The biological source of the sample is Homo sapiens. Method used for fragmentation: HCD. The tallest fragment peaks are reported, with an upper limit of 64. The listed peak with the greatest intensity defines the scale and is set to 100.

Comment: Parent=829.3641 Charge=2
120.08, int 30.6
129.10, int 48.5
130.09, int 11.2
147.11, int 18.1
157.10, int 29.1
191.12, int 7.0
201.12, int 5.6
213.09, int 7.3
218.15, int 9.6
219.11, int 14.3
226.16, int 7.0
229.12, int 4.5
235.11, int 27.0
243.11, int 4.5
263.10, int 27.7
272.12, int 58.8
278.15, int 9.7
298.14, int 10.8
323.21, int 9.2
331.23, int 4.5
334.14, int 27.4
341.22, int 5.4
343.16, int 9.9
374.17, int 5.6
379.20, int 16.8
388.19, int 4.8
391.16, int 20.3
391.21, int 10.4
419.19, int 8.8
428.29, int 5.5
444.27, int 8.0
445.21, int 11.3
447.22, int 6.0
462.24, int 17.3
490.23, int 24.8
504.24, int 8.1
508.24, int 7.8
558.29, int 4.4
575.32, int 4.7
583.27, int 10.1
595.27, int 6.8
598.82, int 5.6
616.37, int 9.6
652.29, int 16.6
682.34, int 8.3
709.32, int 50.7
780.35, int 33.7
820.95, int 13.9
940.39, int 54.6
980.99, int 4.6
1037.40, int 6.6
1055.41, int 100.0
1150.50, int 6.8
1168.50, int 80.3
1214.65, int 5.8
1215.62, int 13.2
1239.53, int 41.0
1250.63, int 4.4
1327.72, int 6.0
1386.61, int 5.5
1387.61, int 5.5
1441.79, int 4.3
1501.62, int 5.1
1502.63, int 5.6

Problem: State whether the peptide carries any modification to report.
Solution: Yes, list carbamidomethylation on C8.

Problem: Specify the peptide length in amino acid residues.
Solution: 16 residues in total.

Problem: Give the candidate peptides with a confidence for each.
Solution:
1) GVDFALDC[Carbamidomethyl]AGGSETMK	firm

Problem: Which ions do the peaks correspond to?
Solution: 120.08 F immonium | 129.10 a2 | 130.09 y1-NH3 | 147.11 y1 | 157.10 b2 | 191.12 int FA-CO | 201.12 int LD-CO | 219.11 int FA | 229.12 int LD | 235.11 int DF-CO | 263.10 int DF | 272.12 b3 | 278.15 y2 | 334.14 int DFA | 379.20 y3 | 419.19 b4 | 447.22 int DFAL | 462.24 a5 | 490.23 b5 | 508.24 y4 | 595.27 y5 | 652.29 y6 | 709.32 y7 | 780.35 y8 | 940.39 y9 | 1037.40 y10-H2O | 1055.41 y10 | 1168.50 y11 | 1239.53 y12 | 1386.61 y13 | 1387.61 y13 13C | 1501.62 y14 | 1502.63 y14 13C